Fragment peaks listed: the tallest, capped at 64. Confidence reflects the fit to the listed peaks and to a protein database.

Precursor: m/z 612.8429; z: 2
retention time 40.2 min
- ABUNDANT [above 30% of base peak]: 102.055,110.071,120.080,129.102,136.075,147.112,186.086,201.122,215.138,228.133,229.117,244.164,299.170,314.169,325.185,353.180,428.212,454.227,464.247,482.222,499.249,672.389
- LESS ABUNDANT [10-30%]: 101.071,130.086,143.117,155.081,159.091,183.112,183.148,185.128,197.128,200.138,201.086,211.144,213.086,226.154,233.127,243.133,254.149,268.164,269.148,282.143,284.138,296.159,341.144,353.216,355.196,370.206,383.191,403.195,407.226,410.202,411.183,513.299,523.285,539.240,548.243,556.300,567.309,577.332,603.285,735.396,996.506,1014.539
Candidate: LPDQVSIVEPK
Confidence in the match: near certain, 99%
Modified residues: none
Molecular formula: C55H93N13O18
Calculated monoisotopic mass: 1223.6762 Da
Precursor mass error: -4.0 ppm
Matched intensity: 24%
Cleavages seen: 6 of 10
Protein match: 40S ribosomal protein S3 (LOC116301252, A0A6P8IHX1)
Position in protein: 204-214
Precursor neutral mass: 1223.671 Da
Peptide ends: one end was not made by the enzyme
Labelled peaks:
| m/z | ion |
|---|---|
| 147.11 | y1 +K |
| 244.16 | y2 +P |
| 672.39 | y6 |
| 1014.54 | y9 +DQV |
| 556.30 | y10++ +P |
| 211.14 | b2 +LP |
| 454.23 | b4 +DQ |
| 129.10 | y1-H2O |
| 130.09 | y1-NH3 |
| 226.15 | y2-H2O |
| 355.20 | y3-H2O |
| 735.40 | b7-H2O |
| 183.15 | a2 |
| 101.07 | Imm-Q |
| 102.06 | Imm-E |

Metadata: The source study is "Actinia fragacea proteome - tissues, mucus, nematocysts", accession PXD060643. The sample material stems from Actinia fragacea. Conditions of this sample: extract: SDT buffer protein extract, trypsin digest. Peptides were produced with trypsin as the protease. Instrument: Q Exactive HF (fragmentation by HCD).